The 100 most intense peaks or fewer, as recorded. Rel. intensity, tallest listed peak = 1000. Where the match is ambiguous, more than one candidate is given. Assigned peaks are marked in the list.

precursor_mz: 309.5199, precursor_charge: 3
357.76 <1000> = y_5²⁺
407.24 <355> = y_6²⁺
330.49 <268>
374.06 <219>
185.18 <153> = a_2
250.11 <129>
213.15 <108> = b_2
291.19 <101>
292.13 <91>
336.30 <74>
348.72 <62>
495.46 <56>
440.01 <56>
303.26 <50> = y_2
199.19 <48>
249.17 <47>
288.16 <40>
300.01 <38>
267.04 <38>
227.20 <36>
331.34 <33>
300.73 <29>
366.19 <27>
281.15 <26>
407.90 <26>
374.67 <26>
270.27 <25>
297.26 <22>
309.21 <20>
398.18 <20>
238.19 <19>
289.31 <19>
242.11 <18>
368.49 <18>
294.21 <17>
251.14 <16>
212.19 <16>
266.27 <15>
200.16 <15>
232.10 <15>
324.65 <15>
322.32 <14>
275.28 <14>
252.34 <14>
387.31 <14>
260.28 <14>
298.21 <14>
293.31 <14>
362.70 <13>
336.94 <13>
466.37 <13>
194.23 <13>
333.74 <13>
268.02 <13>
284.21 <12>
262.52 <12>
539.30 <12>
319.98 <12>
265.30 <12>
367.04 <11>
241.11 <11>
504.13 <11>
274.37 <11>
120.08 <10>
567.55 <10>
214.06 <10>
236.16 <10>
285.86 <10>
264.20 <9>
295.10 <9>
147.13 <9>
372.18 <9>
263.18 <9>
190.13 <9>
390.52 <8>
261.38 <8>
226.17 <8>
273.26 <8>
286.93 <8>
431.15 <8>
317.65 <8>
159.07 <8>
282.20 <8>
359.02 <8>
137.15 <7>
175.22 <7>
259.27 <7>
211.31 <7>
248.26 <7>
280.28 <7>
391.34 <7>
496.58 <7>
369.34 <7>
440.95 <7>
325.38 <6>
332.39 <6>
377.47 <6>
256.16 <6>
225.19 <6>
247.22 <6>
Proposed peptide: LVFTYRK, 95%
Mods: none
Precursor error: -0.7 ppm
Intensity explained: 42%
Order not shown by the fragments: F3-Y5, R6-K7

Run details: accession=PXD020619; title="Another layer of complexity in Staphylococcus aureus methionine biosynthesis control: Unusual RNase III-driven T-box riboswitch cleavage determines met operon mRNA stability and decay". The sample was taken from Staphylococcus aureus subsp. aureus str. Newman. Protease for the digest: trypsin. Peptide fragmentation: CID. Low-resolution MS/MS; allow 0.5 m/z on fragment masses.